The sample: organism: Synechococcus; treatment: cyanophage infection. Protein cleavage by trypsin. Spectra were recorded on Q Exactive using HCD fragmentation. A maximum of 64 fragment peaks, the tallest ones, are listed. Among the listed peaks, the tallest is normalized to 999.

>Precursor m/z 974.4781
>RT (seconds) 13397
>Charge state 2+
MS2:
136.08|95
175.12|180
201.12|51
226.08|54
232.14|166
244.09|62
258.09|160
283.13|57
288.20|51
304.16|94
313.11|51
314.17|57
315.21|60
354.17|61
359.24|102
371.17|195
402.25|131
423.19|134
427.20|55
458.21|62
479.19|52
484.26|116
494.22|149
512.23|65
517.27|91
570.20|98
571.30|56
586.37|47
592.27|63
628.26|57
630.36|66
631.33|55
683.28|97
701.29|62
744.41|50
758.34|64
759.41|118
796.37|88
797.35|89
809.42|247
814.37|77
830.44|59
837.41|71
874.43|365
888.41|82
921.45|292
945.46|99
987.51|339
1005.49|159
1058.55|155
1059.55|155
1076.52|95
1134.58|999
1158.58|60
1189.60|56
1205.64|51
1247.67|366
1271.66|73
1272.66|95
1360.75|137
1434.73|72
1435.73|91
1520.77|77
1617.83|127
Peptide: ENSPC[+57.0215]LIFIDEIDAVGR (confident, 99%)
Monoisotopic mass: 1946.9408 Da
Mass error: +0.4 ppm
Matched intensity: 60%
Bond coverage: 14 of 16
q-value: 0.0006
Neutral mass: 1946.942 Da
Peak labels:
175.12: y1+
226.08: b2-H2O+
232.14: y2+
244.09: b2+
258.09: int PC[+57.0215]
313.11: b3-H2O+
371.17: int PC[+57.0215]L
402.25: y4+
458.21: int SPC[+57.0215]L
484.26: int PC[+57.0215]LI
517.27: y5+
570.20: b5-H2O+
630.36: y6+
631.33: int PC[+57.0215]LIF
683.28: b6-H2O+
744.41: int PC[+57.0215]LIFI
759.41: y7+
796.37: b7-H2O+
797.35: b7-NH3+
809.42: y14++
814.37: b7+
874.43: y8+
987.51: y9+
1134.58: y10+
1247.67: y11+
1360.75: y12+
1520.77: y13+
1617.83: y14+